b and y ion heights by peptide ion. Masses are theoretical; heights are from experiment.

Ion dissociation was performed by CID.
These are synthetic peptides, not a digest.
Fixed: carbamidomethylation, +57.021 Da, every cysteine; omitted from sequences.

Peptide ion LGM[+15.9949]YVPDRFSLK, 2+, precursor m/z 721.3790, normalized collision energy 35
260.197=30 y2
318.148=57 b3
347.229=50 y3
383.216=18 y6^2
431.743=11 y7^2
481.212=101 b4
481.277=101 y8^2
494.297=46 y4
548.268=36 b9^2
562.809=68 y9^2
580.280=227 b5
648.326=35 b11^2
650.398=298 y5
664.837=213 y11^2
677.333=161 b6
765.425=26 y6
792.360=56 b7
862.478=999 y7
948.461=29 b8
961.547=133 y8
1095.529=22 b9
1124.610=104 y9
1182.561=75 b10
1295.645=97 b11
1328.667=20 y11

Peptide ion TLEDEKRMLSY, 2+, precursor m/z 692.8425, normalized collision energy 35
215.139=177 b2
269.113=150 y2
335.173=2 y5^2
344.182=70 b3
382.197=34 y3
399.221=45 y6^2
459.209=119 b4
463.742=192 y7^2
502.247=36 b8^2
513.238=45 y4
521.255=413 y8^2
558.790=427 b9^2
585.777=999 y9^2
588.251=254 b5
602.306=496 b10^2
642.319=270 y10^2
669.339=487 y5
716.346=23 b6
797.434=618 y6
872.447=155 b7
926.476=478 y7
1003.488=118 b8
1041.503=406 y8
1116.572=181 b9
1170.546=468 y9
1203.604=16 b10
1283.630=7 y10

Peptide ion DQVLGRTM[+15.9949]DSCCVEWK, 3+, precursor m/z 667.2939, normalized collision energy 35
244.093=186 b2
281.155=1 y4^2
333.192=37 y2
335.188=3 b6^2
343.161=160 b3
361.171=4 y5^2
441.186=31 y6^2
456.245=73 b4
459.229=22 b8^2
462.235=22 y3
513.267=10 b5
542.215=11 y8^2
560.259=38 b10^2
561.303=18 y4
640.274=223 b11^2
720.289=15 b12^2
721.334=17 y5
744.307=30 y11^2
769.823=36 b13^2
770.416=36 b7
772.818=624 y12^2
829.360=999 y13^2
834.345=60 b14^2
878.894=919 y14^2
881.364=44 y6
917.451=8 b8
927.384=39 b15^2
942.924=6 y15^2
968.396=14 y7
1032.478=7 b9
1083.423=18 y8
1119.510=6 b10
1230.459=1 y9
1279.541=2 b11
1331.506=2 y10
1667.682=1 b14

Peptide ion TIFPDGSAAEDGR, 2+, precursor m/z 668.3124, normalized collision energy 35
215.139=47 b2
232.140=14 y2
347.167=10 y3
353.162=2 y7^2
362.207=116 b3
439.186=5 y9^2
459.260=6 b4
476.210=54 y4
487.712=255 y10^2
547.247=37 y5
561.247=999 y11^2
574.287=19 b5
617.789=10 y12^2
618.284=26 y6
631.309=13 b6
705.316=14 y7
718.341=18 b7
762.338=39 y8
789.378=9 b8
860.415=23 b9
877.365=17 y9
974.417=576 y10
989.457=7 b10
1104.484=22 b11
1121.486=165 y11
1161.506=11 b12

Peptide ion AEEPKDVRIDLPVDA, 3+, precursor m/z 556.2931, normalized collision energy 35
201.087=3 b2
205.082=77 y2
278.142=1 b5^2
304.150=1 y3
330.130=3 b3
385.190=3 b7^2
401.203=32 y4
427.182=16 b4
449.753=3 y8^2
463.241=11 b8^2
499.287=28 y9^2
514.287=16 y5
519.783=11 b9^2
577.296=10 b10^2
629.314=2 y6
633.838=228 b11^2
669.375=5 y12^2
670.304=18 b6
682.364=17 b12^2
731.899=999 b13^2
733.896=23 y13^2
742.398=5 y7
769.373=3 b7
789.412=701 b14^2
798.417=4 y14^2
898.499=1 y8
925.474=2 b8
997.568=1 y9
1038.558=1 b9
1153.585=1 b10
1266.669=1 b11

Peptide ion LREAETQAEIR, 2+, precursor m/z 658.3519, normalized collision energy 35
270.192=60 b2
288.203=564 y2
300.161=1 b5^2
350.685=6 b6^2
359.198=3 y6^2
399.235=43 b3
414.714=8 b7^2
417.246=23 y3
423.719=2 y7^2
450.233=22 b8^2
459.238=1 y8^2
470.272=34 b4
488.283=54 y4
514.754=6 b9^2
523.759=4 y9^2
571.296=34 b10^2
599.315=210 b5
601.810=50 y10^2
616.341=47 y5
700.362=35 b6
717.389=301 y6
828.421=95 b7
846.432=92 y7
899.458=119 b8
917.469=175 y8
1028.501=999 b9
1046.511=283 y9
1141.585=120 b10

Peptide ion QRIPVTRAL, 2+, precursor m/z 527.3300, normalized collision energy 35
203.139=19 y2
248.156=1 b4^2
280.182=1 y5^2
285.167=63 b2
328.708=33 y6^2
348.214=6 b6^2
359.240=8 y3
385.250=4 y7^2
398.251=28 b3
426.264=439 b7^2
460.288=46 y4
461.783=999 b8^2
463.301=17 y8^2
495.304=8 b4
559.356=12 y5
594.372=47 b5
656.409=204 y6
695.420=21 b6
769.493=144 y7
851.521=16 b7
922.558=26 b8
925.594=3 y8

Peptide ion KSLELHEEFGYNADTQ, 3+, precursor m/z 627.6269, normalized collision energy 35
216.134=3 b2
248.124=35 y2
286.176=5 b5^2
329.218=2 b3
354.706=8 b6^2
363.151=11 y3
419.227=17 b7^2
434.188=12 y4
458.261=18 b4
483.748=32 b8^2
548.231=27 y5
557.282=50 b9^2
571.345=30 b5
585.793=39 b10^2
655.768=7 y11^2
667.325=75 b11^2
708.404=12 b6
711.294=8 y6
724.346=113 b12^2
759.865=167 b13^2
768.316=24 y7
817.378=364 b14^2
833.373=10 y14^2
837.446=26 b7
867.902=999 b15^2
876.889=37 y15^2
915.384=19 y8
966.489=17 b8
1044.427=2 y9
1113.557=3 b9
1170.579=1 b10
1173.469=1 y10
1333.642=2 b11